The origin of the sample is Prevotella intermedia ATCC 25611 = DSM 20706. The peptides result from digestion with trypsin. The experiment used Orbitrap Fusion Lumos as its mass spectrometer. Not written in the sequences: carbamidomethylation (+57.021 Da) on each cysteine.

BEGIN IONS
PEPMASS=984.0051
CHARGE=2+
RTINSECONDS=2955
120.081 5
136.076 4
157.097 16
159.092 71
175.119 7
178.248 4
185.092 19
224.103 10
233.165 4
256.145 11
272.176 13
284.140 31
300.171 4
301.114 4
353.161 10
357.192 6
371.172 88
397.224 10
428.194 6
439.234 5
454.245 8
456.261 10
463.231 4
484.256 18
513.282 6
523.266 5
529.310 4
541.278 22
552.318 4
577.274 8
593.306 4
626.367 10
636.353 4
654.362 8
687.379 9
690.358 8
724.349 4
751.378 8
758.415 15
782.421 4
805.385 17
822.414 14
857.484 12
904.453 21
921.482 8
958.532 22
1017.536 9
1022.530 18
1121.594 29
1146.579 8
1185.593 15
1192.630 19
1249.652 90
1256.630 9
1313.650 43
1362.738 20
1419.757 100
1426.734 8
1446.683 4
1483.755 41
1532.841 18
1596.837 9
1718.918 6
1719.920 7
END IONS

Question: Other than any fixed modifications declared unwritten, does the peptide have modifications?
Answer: Yes, namely oxidation on M18.

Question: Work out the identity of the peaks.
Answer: [(175.119, "y1 +R"), (593.306, "y5"), (751.378, "y7 +SA"), (822.414, "y8 +A"), (921.482, "y9 +V"), (1022.530, "y10 +T"), (1185.593, "y11 +Y"), (1256.630, "y12 +A"), (1313.650, "y13 +G"), (1426.734, "y14 +I"), (1483.755, "y15 +G"), (1596.837, "y16 +I"), (185.092, "b2 +SP"), (371.172, "b3 +W"), (484.256, "b4 +I"), (541.278, "b5 +G"), (654.362, "b6 +I"), (782.421, "b8 +GA"), (529.310, "y5-CH4SO"), (687.379, "y7-CH4SO"), (758.415, "y8-CH4SO"), (805.385, "y8-NH3"), (857.484, "y9-CH4SO"), (904.453, "y9-NH3"), (958.532, "y10-CH4SO"), (1121.594, "y11-CH4SO"), (1192.630, "y12-CH4SO"), (1249.652, "y13-CH4SO"), (1362.738, "y14-CH4SO"), (1419.757, "y15-CH4SO"), (1532.841, "y16-CH4SO"), (1718.918, "y17-CH4SO"), (353.161, "b3-H2O"), (523.266, "b5-H2O"), (636.353, "b6-H2O"), (157.097, "a2"), (456.261, "a4"), (513.282, "a5"), (626.367, "a6"), (256.145, "int. PW-CO"), (272.176, "int. WI-CO"), (284.140, "int. PW"), (300.171, "int. WI"), (357.192, "int. WIG"), (397.224, "int. PWI"), (454.245, "int. PWIG"), (136.076, "Y immonium"), (159.092, "W immonium"), (1719.920, "y17-CH4SO iso1")]

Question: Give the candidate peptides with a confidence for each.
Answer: SPWIGIGAYTVASATGLM(ox)R - 0.99

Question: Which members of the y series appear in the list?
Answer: y1, y5, y7, y8, y9, y10, y11, y12, y13, y14, y15 and y16.

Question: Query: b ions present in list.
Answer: b2, b3, b4, b5, b6 and b8.